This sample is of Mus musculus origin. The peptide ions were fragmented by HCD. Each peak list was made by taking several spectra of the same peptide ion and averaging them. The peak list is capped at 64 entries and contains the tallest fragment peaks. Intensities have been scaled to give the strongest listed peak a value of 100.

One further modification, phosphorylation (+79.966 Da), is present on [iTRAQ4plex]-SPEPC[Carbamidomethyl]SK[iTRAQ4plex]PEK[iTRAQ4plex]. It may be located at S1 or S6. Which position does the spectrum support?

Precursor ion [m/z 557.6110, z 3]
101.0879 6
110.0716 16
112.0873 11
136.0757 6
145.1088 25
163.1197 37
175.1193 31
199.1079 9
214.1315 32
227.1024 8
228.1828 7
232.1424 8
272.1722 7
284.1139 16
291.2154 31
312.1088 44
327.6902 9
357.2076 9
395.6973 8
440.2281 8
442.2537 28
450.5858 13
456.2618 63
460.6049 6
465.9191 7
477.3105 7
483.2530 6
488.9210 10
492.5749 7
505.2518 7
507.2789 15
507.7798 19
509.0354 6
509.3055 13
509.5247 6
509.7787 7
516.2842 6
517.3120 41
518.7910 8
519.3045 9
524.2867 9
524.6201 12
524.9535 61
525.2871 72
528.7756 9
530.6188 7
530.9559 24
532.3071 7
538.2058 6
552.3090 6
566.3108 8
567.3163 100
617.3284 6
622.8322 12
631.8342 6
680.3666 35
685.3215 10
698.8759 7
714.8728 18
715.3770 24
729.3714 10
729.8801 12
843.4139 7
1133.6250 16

Agreement with b1 at 312.1088, y7^2 at 567.3163 and y9^2 at 680.3666 is found for S1 but not for S6. The modification resides on S1; written in full, [iTRAQ4plex]-S[Phospho]PEPC[Carbamidomethyl]SK[iTRAQ4plex]PEK[iTRAQ4plex].

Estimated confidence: near certain
What each peak is:
mz,ion
145.1088,tag ion
284.1139,a1
291.2154,y1
312.1088,b1
440.2281,b3-H3PO4
517.3120,y3
518.7910,y6^2
524.9535,prec-H3PO4^3
525.2871,prec-H3PO4^3 isotope
528.7756,b7-H3PO4^2
538.2058,b3
567.3163,y7^2
617.3284,PC[Carbamidomethyl]SK[iTRAQ4plex] internal
622.8322,y8-H2O^2
631.8342,y8^2
680.3666,y9^2
843.4139,PEPC[Carbamidomethyl]SK[iTRAQ4plex] internal
1133.6250,y7